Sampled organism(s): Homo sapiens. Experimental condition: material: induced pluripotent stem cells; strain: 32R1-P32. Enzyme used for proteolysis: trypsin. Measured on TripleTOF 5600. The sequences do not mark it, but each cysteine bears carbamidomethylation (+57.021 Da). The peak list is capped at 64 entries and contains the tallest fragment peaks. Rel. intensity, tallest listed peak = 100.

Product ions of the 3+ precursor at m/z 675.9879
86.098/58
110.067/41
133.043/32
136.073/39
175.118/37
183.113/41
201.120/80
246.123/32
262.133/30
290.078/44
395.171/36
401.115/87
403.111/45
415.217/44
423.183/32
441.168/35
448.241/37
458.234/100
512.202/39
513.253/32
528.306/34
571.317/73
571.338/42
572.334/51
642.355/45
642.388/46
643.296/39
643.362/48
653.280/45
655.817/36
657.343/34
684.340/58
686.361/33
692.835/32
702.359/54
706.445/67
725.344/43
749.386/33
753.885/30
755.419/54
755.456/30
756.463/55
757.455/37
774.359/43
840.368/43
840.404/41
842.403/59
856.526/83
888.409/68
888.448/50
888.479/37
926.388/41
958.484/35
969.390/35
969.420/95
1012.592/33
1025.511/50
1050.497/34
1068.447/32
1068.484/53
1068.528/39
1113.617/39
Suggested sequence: ISDVIEDSVVEDYNSVDK (very high, 99%)
Molecular formula: C86H136N20O36
Precursor mass error: -0.4 ppm
Intensity explained: 22%
From protein: Pogo transposable element with ZNF domain (POGZ, Q7Z3K3)
Residues: 21-38
Species: Homo sapiens
Observed mass: 2024.942 Da
Peak annotations:
| m/z | ion |
|---|---|
| 86.098 | Imm-L/I |
| 136.073 | Imm-Y |
| 183.113 | b2-18 |
| 201.120 | b2 |
| 415.217 | b4 |
| 448.241 | y4 |
| 528.306 | b5 |
| 657.343 | b6 |
| 725.344 | y6 |
| 840.368 | y7 |
| 958.484 | b9 |
| 969.420 | y8 |
| 1068.484 | y9 |